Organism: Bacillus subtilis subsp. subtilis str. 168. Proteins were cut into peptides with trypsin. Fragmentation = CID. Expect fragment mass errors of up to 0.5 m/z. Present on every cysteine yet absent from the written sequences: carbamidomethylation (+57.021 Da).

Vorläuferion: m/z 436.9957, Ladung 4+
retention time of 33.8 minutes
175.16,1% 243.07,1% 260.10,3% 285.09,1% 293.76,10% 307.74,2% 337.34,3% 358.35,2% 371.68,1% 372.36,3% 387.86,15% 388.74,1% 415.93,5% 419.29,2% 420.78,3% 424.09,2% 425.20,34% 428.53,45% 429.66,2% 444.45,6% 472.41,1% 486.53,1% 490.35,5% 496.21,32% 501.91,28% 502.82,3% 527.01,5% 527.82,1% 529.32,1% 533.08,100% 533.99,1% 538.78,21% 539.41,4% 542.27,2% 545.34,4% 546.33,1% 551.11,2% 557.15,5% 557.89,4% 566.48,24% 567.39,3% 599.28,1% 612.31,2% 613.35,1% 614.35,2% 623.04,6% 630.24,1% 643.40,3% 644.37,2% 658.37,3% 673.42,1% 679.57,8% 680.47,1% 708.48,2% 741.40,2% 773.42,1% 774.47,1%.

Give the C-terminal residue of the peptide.
R, arginine.

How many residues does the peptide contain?
It has 14 residues.

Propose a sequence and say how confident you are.
MQKLIEDITKEQLR
Chance of being right: 0.99

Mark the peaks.
545.34 = y4 | 501.91 = y8++ | 566.48 = y9++ | 496.21 = y12+++ | 538.78 = y13+++ | 260.10 = b2 | 307.74 = b5++ | 387.86 = y6++ or b3 | 546.33 = y4 M+1

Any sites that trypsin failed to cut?
2 skipped, after K3 and K10.

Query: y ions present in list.
y4, y8, y9, y12 and y13.

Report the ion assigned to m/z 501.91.
The peak at m/z 501.91 comes from y8++, that is, the last 8 residues (DITKEQLR), charge 2+.

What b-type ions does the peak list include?
b2 and b5.